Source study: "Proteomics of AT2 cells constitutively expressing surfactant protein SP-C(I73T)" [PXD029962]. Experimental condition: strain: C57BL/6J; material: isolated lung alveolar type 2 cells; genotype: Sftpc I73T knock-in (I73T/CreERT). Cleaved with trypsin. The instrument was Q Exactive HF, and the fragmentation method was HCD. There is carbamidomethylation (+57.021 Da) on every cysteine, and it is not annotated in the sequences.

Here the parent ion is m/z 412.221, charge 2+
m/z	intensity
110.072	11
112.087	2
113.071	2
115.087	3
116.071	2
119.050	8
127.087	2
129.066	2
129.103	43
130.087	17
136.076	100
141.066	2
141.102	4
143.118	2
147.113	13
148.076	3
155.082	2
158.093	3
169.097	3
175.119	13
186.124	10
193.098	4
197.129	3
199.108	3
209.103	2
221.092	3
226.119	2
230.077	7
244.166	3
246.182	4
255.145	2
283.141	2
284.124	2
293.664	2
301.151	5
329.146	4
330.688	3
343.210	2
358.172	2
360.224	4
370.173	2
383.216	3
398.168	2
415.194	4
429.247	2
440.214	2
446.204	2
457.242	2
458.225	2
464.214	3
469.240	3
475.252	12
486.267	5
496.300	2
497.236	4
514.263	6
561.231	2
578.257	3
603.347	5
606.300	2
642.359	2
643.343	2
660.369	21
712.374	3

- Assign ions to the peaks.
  [(147.113, "y1+ +K"), (246.182, "y2+ +V"), (360.224, "y3+ +N"), (475.252, "y4+ +D"), (603.347, "y5+ +K"), (660.369, "y6+ +G"), (330.688, "y6++"), (221.092, "b2+ +YG"), (464.214, "b4+ +KD"), (578.257, "b5+ +N"), (129.103, "y1-H2O+"), (130.087, "y1-NH3+"), (457.242, "y4-H2O+"), (458.225, "y4-NH3+"), (293.664, "y5-NH3++"), (642.359, "y6-H2O+"), (643.343, "y6-NH3+"), (446.204, "b4-H2O+"), (561.231, "b5-NH3+"), (193.098, "a2+"), (186.124, "internal GK"), (230.077, "internal DN"), (301.151, "internal GKD"), (329.146, "internal DNV"), (358.172, "internal KDN"), (415.194, "internal GKDN"), (136.076, "Imm-Y")]

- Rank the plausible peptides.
  YGKDNVK
ID confidence: confident
Other possibilities: none in contention